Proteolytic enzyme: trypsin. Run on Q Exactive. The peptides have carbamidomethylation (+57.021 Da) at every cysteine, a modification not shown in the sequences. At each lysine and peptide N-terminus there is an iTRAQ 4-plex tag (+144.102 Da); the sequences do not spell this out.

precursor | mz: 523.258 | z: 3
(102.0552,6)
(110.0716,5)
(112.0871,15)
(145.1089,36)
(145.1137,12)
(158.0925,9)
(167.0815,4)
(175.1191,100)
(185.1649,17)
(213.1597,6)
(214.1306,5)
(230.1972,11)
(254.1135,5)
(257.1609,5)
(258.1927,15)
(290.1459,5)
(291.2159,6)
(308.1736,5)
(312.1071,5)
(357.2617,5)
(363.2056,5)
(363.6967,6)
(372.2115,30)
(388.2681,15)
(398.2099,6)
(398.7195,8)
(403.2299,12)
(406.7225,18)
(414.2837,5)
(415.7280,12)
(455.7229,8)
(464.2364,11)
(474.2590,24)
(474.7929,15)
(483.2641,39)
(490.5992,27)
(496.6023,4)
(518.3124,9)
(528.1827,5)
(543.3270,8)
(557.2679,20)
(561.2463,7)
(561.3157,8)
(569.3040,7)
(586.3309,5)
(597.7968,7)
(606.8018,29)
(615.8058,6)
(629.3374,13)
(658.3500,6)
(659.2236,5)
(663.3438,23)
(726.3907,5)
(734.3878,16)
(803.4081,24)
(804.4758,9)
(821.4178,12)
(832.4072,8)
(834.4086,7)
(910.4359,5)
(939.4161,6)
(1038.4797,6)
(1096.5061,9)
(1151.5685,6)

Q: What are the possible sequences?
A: IVGEDS(ph)PSRLDR
P(correct): 99%

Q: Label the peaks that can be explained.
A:
102.0552	imm E
112.0871	imm R-17
145.1089	whole tag
158.0925	y1-17
175.1191	y1
230.1972	a1
258.1927	b1
290.1459	y2
357.2617	b2
363.2056	y6-18(2+)
363.6967	y6-17(2+)
372.2115	y6(2+)
403.2299	y3
406.7225	y7-98(2+)
414.2837	b3
464.2364	y8-98(2+)
490.5992	prec-98(3+)
543.3270	b4
557.2679	y10-98(2+)
569.3040	internal PSRLD
606.8018	y11-98(2+)
629.3374	y5-17
658.3500	b5
726.3907	y6-17

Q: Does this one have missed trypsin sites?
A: 1, after R9.